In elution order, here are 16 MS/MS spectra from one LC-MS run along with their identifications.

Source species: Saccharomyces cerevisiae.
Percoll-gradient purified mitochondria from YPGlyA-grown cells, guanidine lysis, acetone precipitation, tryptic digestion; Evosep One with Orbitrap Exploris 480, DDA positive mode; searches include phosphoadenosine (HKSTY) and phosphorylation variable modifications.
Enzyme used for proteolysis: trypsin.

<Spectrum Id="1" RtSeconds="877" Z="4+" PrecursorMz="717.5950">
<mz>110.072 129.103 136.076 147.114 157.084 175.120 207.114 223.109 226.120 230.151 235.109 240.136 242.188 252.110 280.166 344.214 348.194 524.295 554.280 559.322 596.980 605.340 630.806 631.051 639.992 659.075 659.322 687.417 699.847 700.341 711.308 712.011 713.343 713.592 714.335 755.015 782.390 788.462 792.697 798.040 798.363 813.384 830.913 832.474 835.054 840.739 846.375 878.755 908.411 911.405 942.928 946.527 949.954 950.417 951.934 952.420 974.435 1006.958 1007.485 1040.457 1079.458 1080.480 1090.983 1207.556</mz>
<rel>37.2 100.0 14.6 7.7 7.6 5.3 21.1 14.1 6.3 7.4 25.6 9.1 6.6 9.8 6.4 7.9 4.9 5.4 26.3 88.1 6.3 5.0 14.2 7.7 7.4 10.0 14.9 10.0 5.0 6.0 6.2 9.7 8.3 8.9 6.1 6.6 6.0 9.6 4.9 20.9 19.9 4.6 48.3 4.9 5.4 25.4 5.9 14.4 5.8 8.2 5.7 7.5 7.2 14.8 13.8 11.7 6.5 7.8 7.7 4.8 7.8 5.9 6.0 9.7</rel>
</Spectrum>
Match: AYIKEDDDEKPQSGDETSATKPLSSR
Estimated probability: 0.99
Other possibilities: none
Chemical formula: C119H191N33O49
Mass error: +1.4 ppm
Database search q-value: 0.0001
Protein match: Glutathione transferase 3 (GTT3, P39996)
Labelled peaks:
- 175.12: y1
- 559.32: y5
- 280.17: y5²⁺
- 687.42: y6
- 344.21: y6²⁺
- 788.46: y7
- 946.53: y9
- 524.30: y10²⁺
- 782.39: y15²⁺
- 830.91: y16²⁺
- 554.28: y16³⁺
- 596.98: y17³⁺
- 639.99: y18³⁺
- 755.02: y21³⁺
- 798.04: y22³⁺
- 840.74: y23³⁺
- 630.81: y23⁴⁺
- 659.08: y24⁴⁺
- 235.11: b2
- 348.19: b3
- 605.34: b5
- 950.42: b8
- 1079.46: b9
- 1207.56: b10
- 846.38: b15²⁺
- 1040.46: b19²⁺
- 1090.98: b20²⁺
- 952.42: b17-H2O²⁺
- 207.11: a2
- 713.34: precursor-NH3⁴⁺
- 226.12: internal PQ
- 230.15: internal TK
- 242.19: internal IK
- 136.08: Imm-Y
- 631.05: y23⁴⁺+i
- 659.32: y24⁴⁺+i
- 713.59: precursor-NH3⁴⁺+i

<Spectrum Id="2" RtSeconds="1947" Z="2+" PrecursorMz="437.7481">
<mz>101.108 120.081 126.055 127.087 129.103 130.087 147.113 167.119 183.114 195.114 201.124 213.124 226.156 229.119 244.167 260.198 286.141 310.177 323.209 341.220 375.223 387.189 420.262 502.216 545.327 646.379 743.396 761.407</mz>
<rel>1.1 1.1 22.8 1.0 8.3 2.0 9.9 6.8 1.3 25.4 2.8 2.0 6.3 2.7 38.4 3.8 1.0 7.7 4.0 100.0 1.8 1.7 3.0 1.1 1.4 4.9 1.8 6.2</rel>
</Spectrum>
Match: IDTGLDLK
Estimated probability: 0.90
Other possibilities: none
Chemical formula: C38H67N9O14
Mass error: +1.0 ppm
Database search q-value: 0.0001
Protein match: Monoglyceride lipase (YJU3, P28321)
Labelled peaks:
- 147.11: y1
- 260.20: y2
- 375.22: y3
- 545.33: y5
- 646.38: y6
- 761.41: y7
- 229.12: b2
- 387.19: b4
- 129.10: y1-H2O
- 130.09: y1-NH3
- 743.40: y7-H2O
- 201.12: a2
- 101.11: Imm-K

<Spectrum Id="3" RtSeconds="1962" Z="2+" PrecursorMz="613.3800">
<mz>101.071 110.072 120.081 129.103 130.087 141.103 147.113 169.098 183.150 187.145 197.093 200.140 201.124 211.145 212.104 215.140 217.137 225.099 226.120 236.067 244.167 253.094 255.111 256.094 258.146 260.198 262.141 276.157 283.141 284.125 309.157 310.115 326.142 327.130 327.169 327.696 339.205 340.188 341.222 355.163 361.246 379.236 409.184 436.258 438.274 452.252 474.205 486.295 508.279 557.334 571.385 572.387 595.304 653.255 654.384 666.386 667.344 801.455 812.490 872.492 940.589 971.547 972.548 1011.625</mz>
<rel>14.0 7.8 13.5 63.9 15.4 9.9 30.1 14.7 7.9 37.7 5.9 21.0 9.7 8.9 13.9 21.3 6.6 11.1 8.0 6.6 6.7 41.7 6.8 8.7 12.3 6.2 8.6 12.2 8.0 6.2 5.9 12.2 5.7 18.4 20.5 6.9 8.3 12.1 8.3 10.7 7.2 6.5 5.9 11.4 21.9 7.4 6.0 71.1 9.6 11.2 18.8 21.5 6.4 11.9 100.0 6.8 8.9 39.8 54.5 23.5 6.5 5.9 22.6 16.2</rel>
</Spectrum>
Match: TLAKPLQVLDK
Estimated probability: 0.99
Other possibilities: none
Chemical formula: C56H100N14O16
Mass error: +1.0 ppm
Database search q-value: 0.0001
Protein match: Peroxisomal hydratase-dehydrogenase-epimerase (FOX2, Q02207)
Labelled peaks:
- 147.11: y1
- 262.14: y2
- 812.49: y7
- 940.59: y8
- 1011.63: y9
- 215.14: b2
- 129.10: y1-H2O
- 130.09: y1-NH3
- 187.15: a2
- 101.07: Imm-Q
Another precursor seems to contribute: DHGVEDPLTLK (2+, m/z 612.32): b2 253.09, y2 260.20, b3 310.12, y3 361.25, b4 409.18, y5 571.39, b6 653.26, y9 971.55

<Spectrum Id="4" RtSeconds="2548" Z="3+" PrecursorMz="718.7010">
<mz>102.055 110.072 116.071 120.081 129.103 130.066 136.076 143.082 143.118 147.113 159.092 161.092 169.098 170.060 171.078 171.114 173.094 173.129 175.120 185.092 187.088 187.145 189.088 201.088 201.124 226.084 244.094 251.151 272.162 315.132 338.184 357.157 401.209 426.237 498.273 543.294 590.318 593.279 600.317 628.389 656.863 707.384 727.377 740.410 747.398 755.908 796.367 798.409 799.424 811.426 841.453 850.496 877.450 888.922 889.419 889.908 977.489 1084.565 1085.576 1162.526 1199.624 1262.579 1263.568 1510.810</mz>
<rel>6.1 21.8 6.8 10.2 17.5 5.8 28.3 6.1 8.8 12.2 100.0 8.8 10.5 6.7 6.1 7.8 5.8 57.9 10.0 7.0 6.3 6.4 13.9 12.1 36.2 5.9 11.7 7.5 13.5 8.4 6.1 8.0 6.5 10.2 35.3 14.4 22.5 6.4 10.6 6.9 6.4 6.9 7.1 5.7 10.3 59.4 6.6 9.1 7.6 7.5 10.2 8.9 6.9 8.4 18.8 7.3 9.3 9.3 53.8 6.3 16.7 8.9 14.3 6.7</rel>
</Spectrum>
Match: SLAENEPTLNPFTNKPPER
Estimated probability: 0.99
Other possibilities: none
Chemical formula: C94H148N26O32
Mass error: +2.7 ppm
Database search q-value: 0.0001
Protein match: Iron-sulfur cluster assembly factor IBA57, mitochondrial (IBA57, P47158)
Labelled peaks:
- 175.12: y1
- 498.27: y4
- 740.41: y6
- 841.45: y7
- 1085.58: y9
- 543.29: y9²⁺
- 1199.62: y10
- 600.32: y10²⁺
- 656.86: y11²⁺
- 707.38: y12²⁺
- 1510.81: y13
- 755.91: y13²⁺
- 977.49: y17²⁺
- 201.12: b2
- 272.16: b3
- 401.21: b4
- 877.45: b16²⁺
- 747.40: y13-NH3²⁺
- 811.43: y14-H2O²⁺
- 173.13: a2
- 173.09: internal AE-CO
- 201.09: internal AE
- 226.08: internal EN-H2O
- 244.09: internal EN
- 315.13: internal AEN
- 426.24: internal PTLN
- 102.06: Imm-E
- 120.08: Imm-F

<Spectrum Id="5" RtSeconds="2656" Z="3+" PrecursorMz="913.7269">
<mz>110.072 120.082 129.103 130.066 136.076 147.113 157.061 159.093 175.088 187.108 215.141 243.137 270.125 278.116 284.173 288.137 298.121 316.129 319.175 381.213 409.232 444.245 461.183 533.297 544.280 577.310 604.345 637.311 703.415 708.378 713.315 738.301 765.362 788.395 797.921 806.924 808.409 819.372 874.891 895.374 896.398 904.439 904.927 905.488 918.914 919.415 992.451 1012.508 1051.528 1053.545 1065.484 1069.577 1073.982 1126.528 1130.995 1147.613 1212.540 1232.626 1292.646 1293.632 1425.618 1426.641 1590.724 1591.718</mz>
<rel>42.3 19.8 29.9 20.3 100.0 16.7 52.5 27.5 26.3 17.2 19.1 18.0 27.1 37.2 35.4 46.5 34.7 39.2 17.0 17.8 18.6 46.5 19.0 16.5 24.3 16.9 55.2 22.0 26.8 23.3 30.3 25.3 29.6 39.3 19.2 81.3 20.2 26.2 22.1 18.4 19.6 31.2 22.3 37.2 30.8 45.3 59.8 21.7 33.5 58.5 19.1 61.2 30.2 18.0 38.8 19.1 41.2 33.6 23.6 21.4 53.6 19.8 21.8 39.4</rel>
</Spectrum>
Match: EWYNYFAQASHTDDSTDSHTVHK
Estimated probability: 0.90
Other possibilities: none
Chemical formula: C120H163N33O42
Mass error: -1.6 ppm
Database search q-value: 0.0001
Protein match: Protein AFG1 (AFG1, P32317)
Labelled peaks:
- 147.11: y1
- 284.17: y2
- 708.38: y6
- 1126.53: y10
- 819.37: y15²⁺
- 918.91: y17²⁺
- 992.45: y18²⁺
- 1073.98: y19²⁺
- 1131.00: y20²⁺
- 1212.54: y21²⁺
- 316.13: b2
- 129.10: y1-H2O
- 874.89: y16-NH3²⁺
- 1065.48: y19-NH3²⁺
- 298.12: b2-H2O
- 461.18: b3-H2O
- 738.30: b5-H2O
- 288.14: a2
- 110.07: Imm-H
- 120.08: Imm-F
- 136.08: Imm-Y
- 159.09: Imm-W
- 919.42: y17²⁺+i

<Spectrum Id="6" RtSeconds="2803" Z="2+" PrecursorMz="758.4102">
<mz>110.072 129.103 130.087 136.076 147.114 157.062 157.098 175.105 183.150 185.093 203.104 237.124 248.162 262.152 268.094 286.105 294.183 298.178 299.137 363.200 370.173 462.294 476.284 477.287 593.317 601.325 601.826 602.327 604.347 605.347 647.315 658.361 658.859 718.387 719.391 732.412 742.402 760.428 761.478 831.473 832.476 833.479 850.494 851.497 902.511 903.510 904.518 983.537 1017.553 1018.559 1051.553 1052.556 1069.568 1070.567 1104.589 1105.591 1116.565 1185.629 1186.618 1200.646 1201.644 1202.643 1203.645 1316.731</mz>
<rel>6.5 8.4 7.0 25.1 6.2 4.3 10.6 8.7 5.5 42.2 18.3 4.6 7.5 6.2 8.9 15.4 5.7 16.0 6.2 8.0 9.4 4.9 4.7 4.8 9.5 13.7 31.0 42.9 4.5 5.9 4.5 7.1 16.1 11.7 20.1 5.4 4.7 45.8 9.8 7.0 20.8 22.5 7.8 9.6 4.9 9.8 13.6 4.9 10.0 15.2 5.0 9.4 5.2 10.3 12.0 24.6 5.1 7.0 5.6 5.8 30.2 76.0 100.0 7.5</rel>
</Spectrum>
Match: TTLPSNALNQLTSR
Estimated probability: 0.99
Other possibilities: none
Chemical formula: C63H110N20O23
Mass error: +0.4 ppm
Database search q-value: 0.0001
Protein match: Acetolactate synthase catalytic subunit, mitochondrial (ILV2, P07342)
Labelled peaks:
- 262.15: y2
- 363.20: y3
- 476.28: y4
- 604.35: y5
- 718.39: y6
- 831.47: y7
- 902.51: y8
- 1200.65: y11
- 203.10: b2
- 185.09: b2-H2O
- 298.18: b3-H2O

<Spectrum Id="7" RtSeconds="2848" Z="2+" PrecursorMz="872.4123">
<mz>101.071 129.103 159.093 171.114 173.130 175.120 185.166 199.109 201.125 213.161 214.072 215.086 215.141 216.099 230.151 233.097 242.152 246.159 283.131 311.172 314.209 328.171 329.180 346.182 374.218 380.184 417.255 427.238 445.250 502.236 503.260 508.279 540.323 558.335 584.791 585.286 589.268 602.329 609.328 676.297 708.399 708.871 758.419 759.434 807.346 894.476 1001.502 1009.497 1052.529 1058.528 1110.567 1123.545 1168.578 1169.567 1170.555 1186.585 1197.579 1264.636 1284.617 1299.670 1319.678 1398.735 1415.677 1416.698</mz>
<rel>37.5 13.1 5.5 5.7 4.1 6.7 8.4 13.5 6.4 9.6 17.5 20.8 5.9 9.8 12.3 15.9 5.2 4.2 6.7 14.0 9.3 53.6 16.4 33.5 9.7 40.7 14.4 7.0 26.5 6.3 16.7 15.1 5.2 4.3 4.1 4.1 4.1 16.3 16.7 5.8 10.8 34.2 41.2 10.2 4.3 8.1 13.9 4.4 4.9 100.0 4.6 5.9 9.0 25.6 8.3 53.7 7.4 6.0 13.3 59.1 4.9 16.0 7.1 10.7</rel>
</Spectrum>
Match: LSQMSSTDWVTKPTY
Estimated probability: 0.90
Other possibilities: none
Chemical formula: C77H118N18O26S
Mass error: -4.9 ppm
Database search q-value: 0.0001
Protein match: Protein AFG1 (AFG1, P32317)
Labelled peaks:
- 283.13: y2
- 380.18: y3
- 508.28: y4
- 609.33: y5
- 708.40: y6
- 894.48: y7
- 1009.50: y8
- 1197.58: y10
- 1284.62: y11
- 201.13: b2
- 329.18: b3
- 311.17: b3-H2O
- 173.13: a2
- 101.07: Imm-Q
- 159.09: Imm-W

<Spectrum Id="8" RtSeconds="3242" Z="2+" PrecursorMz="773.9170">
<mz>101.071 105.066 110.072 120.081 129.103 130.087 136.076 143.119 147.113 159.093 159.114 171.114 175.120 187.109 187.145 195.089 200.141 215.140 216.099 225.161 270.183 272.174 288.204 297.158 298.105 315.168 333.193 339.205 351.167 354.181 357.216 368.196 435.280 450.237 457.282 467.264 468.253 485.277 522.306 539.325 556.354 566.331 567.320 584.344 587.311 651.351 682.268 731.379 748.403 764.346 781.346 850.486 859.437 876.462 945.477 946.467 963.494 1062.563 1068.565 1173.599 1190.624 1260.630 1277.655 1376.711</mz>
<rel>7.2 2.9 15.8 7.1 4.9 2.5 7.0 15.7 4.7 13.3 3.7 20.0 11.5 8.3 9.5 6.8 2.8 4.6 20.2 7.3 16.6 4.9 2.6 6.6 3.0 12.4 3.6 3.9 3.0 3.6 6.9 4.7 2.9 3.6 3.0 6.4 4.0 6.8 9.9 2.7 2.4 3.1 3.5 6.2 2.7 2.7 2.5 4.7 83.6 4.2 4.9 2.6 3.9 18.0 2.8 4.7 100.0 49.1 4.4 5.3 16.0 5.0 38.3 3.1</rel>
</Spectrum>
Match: GLVSQVSQPESFLR
Estimated probability: 0.99
Other possibilities: none
Chemical formula: C68H111N19O22
Mass error: +2.8 ppm
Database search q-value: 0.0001
Protein match: Tyrosine--tRNA ligase, mitochondrial (MSY1, P48527)
Labelled peaks:
- 175.12: y1
- 288.20: y2
- 522.31: y4
- 651.35: y5
- 748.40: y6
- 876.46: y7
- 963.49: y8
- 1062.56: y9
- 1190.62: y10
- 1277.66: y11
- 171.11: b2
- 270.18: b3
- 357.22: b4
- 485.28: b5
- 584.34: b6
- 731.38: y6-NH3
- 859.44: y7-NH3
- 945.48: y8-H2O
- 946.47: y8-NH3
- 1173.60: y10-NH3
- 1260.63: y11-NH3
- 339.21: b4-H2O
- 467.26: b5-H2O
- 468.25: b5-NH3
- 566.33: b6-H2O
- 567.32: b6-NH3
- 143.12: a2
- 457.28: a5
- 159.11: internal VS-CO
- 187.11: internal VS
- 216.10: internal SQ
- 297.16: internal VSQ-H2O
- 315.17: internal VSQ
- 101.07: Imm-Q
- 120.08: Imm-F

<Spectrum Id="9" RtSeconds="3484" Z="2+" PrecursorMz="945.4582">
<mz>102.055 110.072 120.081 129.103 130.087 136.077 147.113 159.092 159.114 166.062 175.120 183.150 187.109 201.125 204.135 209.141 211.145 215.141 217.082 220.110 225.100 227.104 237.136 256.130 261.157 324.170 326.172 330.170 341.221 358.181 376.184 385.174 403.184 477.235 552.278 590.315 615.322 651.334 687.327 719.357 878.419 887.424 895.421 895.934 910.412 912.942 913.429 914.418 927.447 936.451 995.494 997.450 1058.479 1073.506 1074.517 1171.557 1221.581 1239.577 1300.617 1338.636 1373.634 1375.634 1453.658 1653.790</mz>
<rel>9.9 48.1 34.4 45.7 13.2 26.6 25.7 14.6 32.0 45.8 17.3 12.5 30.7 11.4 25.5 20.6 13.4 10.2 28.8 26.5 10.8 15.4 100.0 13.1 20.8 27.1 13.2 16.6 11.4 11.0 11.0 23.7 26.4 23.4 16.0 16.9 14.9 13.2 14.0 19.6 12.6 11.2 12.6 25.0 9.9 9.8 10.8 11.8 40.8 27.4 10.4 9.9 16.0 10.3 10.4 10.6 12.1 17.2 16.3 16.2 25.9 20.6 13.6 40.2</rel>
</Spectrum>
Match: VHSLDVEDYIELTDNK
Estimated probability: 0.99
Other possibilities: none
Chemical formula: C82H128N20O31
Mass error: -1.9 ppm
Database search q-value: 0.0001
Protein match: Intermembrane lipid transfer protein VPS13 (VPS13, Q07878)
Labelled peaks:
- 147.11: y1
- 261.16: y2
- 376.18: y3
- 477.24: y4
- 590.32: y5
- 719.36: y6
- 995.49: y8
- 1239.58: y10
- 1338.64: y11
- 1453.66: y12
- 1653.79: y14
- 895.93: y15²⁺
- 237.14: b2
- 324.17: b3
- 552.28: b5
- 651.33: b6
- 895.42: b8
- 1058.48: b9
- 1171.56: b10
- 1300.62: b11
- 129.10: y1-H2O
- 130.09: y1-NH3
- 1221.58: y10-H2O
- 887.42: y15-NH3²⁺
- 209.14: a2
- 936.45: precursor-H2O²⁺
- 201.13: internal SL
- 215.14: internal LT
- 217.08: internal TD
- 225.10: internal HS
- 102.06: Imm-E
- 110.07: Imm-H
- 136.08: Imm-Y

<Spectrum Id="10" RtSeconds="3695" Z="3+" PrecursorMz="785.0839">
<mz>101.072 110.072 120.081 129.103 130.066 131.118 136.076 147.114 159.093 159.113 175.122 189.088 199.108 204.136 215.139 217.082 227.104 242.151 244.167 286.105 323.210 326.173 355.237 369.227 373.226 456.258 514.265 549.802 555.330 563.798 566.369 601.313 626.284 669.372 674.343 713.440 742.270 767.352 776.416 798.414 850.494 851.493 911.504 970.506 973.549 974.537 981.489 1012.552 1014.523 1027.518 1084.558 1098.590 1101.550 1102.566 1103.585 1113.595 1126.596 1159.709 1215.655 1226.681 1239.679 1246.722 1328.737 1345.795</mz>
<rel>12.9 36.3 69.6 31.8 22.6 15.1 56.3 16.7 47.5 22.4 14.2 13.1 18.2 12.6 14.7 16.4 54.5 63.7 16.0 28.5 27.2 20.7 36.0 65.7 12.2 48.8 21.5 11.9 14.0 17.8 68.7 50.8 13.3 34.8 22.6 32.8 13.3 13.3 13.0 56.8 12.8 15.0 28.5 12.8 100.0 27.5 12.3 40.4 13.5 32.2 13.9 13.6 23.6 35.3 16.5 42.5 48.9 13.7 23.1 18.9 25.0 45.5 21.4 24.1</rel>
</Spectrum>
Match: VDPNSDRLQLLEPFKPWNGK
Estimated probability: 0.90
Other possibilities: none
Chemical formula: C107H165N29O31
Mass error: +3.1 ppm
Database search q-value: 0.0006
Protein match: Homocitrate dehydratase, mitochondrial (ACO2, P39533)
Labelled peaks:
- 147.11: y1
- 204.14: y2
- 601.31: y5
- 1102.57: y9
- 1215.66: y10
- 1328.74: y11
- 129.10: y1-H2O
- 1084.56: y9-H2O
- 1012.55: y17-H2O²⁺
- 101.07: Imm-Q
- 120.08: Imm-F
- 159.09: Imm-W

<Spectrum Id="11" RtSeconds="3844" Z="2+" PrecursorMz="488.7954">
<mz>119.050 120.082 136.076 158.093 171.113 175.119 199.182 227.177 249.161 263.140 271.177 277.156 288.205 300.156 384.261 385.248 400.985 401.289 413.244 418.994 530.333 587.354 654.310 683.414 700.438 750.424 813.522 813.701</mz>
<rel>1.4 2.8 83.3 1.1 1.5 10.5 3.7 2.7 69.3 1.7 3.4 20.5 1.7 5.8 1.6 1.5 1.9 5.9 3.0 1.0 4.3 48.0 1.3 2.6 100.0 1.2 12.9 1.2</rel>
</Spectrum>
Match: YLLGEILR
Estimated probability: 0.99
Other possibilities: none
Chemical formula: C46H77N11O12
Mass error: +1.0 ppm
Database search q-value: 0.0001
Protein match: [Pyruvate dehydrogenase (acetyl-transferring)] kinase 2, mitochondrial (PKP2, P53170)
Labelled peaks:
- 175.12: y1
- 288.21: y2
- 401.29: y3
- 530.33: y4
- 587.35: y5
- 700.44: y6
- 813.52: y7
- 277.16: b2
- 158.09: y1-NH3
- 271.18: y2-NH3
- 384.26: y3-NH3
- 683.41: y6-NH3
- 249.16: a2
- 171.11: internal LG
- 199.18: internal LL-CO
- 227.18: internal LL
- 300.16: internal LGE
- 413.24: internal LLGE
- 136.08: Imm-Y

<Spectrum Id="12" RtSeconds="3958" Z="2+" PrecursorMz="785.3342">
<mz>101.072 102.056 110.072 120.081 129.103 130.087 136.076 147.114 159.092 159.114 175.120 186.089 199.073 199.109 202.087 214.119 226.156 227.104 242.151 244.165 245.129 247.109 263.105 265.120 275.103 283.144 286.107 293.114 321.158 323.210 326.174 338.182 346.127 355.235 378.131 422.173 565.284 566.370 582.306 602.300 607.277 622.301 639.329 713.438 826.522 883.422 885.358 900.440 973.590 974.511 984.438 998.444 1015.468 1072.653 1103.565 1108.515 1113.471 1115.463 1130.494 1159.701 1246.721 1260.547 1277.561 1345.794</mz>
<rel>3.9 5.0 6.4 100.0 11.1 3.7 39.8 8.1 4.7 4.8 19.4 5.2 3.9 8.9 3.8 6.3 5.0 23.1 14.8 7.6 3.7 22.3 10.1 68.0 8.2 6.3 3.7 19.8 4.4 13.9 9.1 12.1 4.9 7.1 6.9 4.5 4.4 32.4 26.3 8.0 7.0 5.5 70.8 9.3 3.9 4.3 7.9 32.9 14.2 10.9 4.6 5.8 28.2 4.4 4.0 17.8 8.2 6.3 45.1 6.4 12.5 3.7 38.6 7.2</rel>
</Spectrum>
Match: EYFDDNFGPFYR
Estimated probability: 0.99
Other possibilities: none
Chemical formula: C75H92N16O22
Mass error: -2.1 ppm
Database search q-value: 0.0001
Protein match: NPC intracellular sterol transporter 1-related protein 1 (NCR1, Q12200)
Labelled peaks:
- 175.12: y1
- 338.18: y2
- 582.31: y4
- 639.33: y5
- 900.44: y7
- 1015.47: y8
- 1130.49: y9
- 1277.56: y10
- 293.11: b2
- 321.16: y2-NH3
- 565.28: y4-NH3
- 622.30: y5-NH3
- 883.42: y7-NH3
- 998.44: y8-NH3
- 1113.47: y9-NH3
- 1260.55: y10-NH3
- 275.10: b2-H2O
- 422.17: b3-H2O
- 102.06: a1
- 265.12: a2
- 245.13: internal PF
- 263.11: internal FD
- 378.13: internal FDD
- 120.08: Imm-F
- 136.08: Imm-Y

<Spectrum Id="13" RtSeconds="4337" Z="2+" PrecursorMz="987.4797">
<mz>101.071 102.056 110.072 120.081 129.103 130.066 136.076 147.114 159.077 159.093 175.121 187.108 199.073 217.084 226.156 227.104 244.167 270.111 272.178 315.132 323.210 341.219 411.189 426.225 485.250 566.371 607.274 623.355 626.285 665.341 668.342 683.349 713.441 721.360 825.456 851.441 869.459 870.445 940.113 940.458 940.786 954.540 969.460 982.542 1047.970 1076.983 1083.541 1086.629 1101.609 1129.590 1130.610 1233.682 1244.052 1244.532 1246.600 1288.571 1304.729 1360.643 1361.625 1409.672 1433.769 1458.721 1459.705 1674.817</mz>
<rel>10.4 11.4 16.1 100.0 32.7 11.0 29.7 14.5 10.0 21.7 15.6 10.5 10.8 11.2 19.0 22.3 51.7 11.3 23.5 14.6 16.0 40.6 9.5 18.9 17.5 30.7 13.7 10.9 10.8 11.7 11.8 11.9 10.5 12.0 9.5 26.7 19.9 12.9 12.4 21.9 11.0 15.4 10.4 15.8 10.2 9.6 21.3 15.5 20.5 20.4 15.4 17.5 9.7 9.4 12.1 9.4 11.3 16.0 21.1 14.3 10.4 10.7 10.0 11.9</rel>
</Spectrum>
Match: WLTGGVNYSYLLSTEDR
Estimated probability: 0.90
Other possibilities: none
Chemical formula: C89H132N22O29
Mass error: -4.2 ppm
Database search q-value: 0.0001
Protein match: Hydroxyacylglutathione hydrolase, mitochondrial (GLO4, Q12320)
Labelled peaks:
- 175.12: y1
- 607.27: y5
- 1083.54: y9
- 1246.60: y10
- 1360.64: y11
- 1459.71: y12
- 1674.82: y15
- 721.36: y12-H2O²⁺
- 272.18: a2
- 102.06: Imm-E
- 136.08: Imm-Y
- 159.09: Imm-W

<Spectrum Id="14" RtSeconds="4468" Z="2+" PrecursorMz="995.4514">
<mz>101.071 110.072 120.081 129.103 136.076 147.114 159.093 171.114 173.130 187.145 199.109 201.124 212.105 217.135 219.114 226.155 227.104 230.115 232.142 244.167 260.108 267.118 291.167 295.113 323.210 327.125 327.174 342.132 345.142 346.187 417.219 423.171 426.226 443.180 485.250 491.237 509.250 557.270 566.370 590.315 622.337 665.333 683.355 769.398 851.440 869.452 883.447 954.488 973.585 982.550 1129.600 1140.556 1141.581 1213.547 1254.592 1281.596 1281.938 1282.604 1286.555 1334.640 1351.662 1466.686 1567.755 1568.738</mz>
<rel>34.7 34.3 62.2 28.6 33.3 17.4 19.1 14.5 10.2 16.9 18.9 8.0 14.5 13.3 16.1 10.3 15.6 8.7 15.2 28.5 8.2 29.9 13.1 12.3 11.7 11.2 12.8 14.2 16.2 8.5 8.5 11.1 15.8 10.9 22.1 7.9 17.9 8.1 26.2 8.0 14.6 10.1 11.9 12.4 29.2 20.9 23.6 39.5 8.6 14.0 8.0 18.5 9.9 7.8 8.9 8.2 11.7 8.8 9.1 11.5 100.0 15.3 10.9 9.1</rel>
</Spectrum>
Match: YMQTDPNWANFLYNGR
Estimated probability: 0.99
Other possibilities: none
Chemical formula: C90H124N24O26S
Mass error: +2.2 ppm
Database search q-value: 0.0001
Protein match: Atypical kinase COQ8, mitochondrial (COQ8, P27697)
Labelled peaks:
- 232.14: y2
- 346.19: y3
- 509.25: y4
- 622.34: y5
- 769.40: y6
- 883.45: y7
- 954.49: y8
- 1140.56: y9
- 1254.59: y10
- 1351.66: y11
- 1466.69: y12
- 1567.76: y13
- 295.11: b2
- 423.17: b3
- 491.24: y4-H2O
- 1334.64: y11-NH3
- 267.12: a2
- 212.11: internal PN
- 230.12: internal QT
- 260.11: internal MQ
- 345.14: internal QTD
- 101.07: Imm-Q
- 120.08: Imm-F
- 136.08: Imm-Y
- 159.09: Imm-W

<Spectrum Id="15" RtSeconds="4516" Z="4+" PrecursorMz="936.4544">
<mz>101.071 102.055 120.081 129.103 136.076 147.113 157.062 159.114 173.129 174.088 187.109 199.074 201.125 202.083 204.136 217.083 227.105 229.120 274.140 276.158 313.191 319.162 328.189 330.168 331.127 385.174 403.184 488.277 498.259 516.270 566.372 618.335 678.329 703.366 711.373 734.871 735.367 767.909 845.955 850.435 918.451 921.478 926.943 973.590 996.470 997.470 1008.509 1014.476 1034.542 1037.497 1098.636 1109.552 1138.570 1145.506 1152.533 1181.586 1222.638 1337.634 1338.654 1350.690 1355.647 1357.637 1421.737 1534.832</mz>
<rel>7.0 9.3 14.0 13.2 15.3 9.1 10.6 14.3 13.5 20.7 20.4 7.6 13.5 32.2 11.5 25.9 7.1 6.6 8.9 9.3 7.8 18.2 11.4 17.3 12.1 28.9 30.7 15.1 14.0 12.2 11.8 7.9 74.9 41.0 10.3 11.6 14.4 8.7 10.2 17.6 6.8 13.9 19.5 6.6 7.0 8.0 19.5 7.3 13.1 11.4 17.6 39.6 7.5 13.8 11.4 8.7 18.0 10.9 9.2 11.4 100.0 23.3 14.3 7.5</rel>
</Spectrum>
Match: NSEEDTDVITDKNDVYDVGVLAQITSAFPSKDEK
Estimated probability: 0.90
Other possibilities: none
Chemical formula: C160H252N40O63
Mass error: +3.7 ppm
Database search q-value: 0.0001
Protein match: Lon protease homolog, mitochondrial (PIM1, P36775)
Labelled peaks:
- 147.11: y1
- 276.16: y2
- 703.37: y6
- 850.44: y7
- 921.48: y8
- 1008.51: y9
- 1109.55: y10
- 1222.64: y11
- 1350.69: y12
- 1421.74: y13
- 711.37: y13²⁺
- 1534.83: y14
- 767.91: y14²⁺
- 845.96: y16²⁺
- 1034.54: y19²⁺
- 202.08: b2
- 331.13: b3
- 129.10: y1-H2O
- 1152.53: b21-H2O²⁺
- 174.09: a2
- 313.19: internal LAQ
- 328.19: internal DVI
- 330.17: internal ITD
- 101.07: Imm-Q
- 102.06: Imm-E
- 120.08: Imm-F
- 136.08: Imm-Y

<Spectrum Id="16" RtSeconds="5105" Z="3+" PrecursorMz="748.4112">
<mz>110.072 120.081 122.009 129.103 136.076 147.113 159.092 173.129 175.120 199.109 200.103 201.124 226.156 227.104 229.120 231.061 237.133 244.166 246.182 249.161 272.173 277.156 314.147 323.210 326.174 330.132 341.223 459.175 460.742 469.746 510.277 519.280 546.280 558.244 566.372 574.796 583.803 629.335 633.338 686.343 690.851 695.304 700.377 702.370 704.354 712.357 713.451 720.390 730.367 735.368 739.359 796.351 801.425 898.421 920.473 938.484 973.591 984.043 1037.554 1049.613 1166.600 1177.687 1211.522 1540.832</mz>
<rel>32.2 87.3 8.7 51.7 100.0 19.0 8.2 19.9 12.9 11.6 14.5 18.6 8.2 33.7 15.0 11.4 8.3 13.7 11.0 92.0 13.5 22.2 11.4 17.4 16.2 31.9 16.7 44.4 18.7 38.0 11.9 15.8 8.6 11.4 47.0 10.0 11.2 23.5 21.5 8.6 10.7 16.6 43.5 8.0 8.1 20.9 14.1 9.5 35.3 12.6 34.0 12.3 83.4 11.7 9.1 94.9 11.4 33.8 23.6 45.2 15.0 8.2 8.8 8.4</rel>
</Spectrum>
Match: YIAQNLESFKPIELGFFVK
Estimated probability: 0.90
Other possibilities: none
Chemical formula: C109H163N23O28
Mass error: +3.6 ppm
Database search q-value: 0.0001
Protein match: Protein transport protein SEC1 (SEC1, P30619)
Labelled peaks:
- 147.11: y1
- 246.18: y2
- 1049.61: y9
- 1177.69: y10
- 1540.83: y13
- 984.04: y17²⁺
- 277.16: b2
- 129.10: y1-H2O
- 686.34: b6-NH3
- 249.16: a2
- 314.15: internal AQN
- 120.08: Imm-F
- 136.08: Imm-Y